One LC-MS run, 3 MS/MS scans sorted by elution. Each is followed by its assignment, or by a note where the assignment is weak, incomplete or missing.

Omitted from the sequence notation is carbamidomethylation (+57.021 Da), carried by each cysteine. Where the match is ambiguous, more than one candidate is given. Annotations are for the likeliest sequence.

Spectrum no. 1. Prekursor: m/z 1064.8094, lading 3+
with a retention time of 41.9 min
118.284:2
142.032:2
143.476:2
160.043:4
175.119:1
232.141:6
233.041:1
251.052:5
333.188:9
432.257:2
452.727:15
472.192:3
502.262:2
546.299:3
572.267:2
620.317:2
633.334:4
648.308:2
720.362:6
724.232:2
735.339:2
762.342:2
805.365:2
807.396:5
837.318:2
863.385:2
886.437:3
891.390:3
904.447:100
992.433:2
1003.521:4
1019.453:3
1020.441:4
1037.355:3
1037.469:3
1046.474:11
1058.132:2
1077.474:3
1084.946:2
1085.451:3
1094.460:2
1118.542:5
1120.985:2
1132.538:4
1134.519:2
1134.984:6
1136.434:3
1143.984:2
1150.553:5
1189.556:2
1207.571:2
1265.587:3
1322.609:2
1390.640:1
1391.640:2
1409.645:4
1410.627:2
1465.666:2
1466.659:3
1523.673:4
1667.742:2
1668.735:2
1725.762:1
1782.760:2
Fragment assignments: [(175.119, "y1"), (232.141, "y2"), (333.188, "y3"), (1410.627, "y27(2+)"), (1465.666, "y28-H2O(2+)")]
Matches:
* ENQGGDYSPNGFSNSASNMNAVFNNEITGR isolated at M+1 | 15%
* ENQGGDYSPNGFSNSASN[Deamidated]MNAVFNNEITGR | 5%
* ENQGGDYSPNGFSNSASNMN[Deamidated]AVFNNEITGR | 5%
* ENQGGDYSPNGFSNSASNMNAVFNN[Deamidated]EITGR | 5%
* anything else | 70%
A deamidated peptide is hard to tell from a heavier isotope of the unmodified one.

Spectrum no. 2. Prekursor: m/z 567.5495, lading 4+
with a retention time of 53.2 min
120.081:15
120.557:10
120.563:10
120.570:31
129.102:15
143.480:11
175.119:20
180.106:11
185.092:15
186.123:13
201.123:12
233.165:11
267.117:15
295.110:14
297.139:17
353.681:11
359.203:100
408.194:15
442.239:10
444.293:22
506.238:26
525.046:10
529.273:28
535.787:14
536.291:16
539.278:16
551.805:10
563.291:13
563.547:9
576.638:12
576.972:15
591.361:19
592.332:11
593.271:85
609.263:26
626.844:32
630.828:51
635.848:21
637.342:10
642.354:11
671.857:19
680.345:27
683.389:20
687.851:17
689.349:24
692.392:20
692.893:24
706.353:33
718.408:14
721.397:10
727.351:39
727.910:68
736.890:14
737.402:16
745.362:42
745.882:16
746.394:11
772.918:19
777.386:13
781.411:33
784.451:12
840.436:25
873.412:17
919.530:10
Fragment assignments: no assignments
Matches: not identified

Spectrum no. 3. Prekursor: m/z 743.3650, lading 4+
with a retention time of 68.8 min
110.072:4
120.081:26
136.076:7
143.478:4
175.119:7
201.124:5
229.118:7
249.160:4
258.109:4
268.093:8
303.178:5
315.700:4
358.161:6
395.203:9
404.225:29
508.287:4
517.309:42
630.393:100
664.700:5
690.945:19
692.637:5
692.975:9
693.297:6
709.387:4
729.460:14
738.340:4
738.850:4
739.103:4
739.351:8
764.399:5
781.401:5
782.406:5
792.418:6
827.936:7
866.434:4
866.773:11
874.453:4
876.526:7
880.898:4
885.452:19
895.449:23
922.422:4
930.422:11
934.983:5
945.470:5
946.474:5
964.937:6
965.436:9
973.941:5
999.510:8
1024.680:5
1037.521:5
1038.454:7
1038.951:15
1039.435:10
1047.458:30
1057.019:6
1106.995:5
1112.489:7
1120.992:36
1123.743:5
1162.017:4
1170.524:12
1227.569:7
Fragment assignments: no assignments
Matches: unassigned

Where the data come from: Enzyme used for proteolysis: trypsin. Data were collected on Orbitrap Ascend.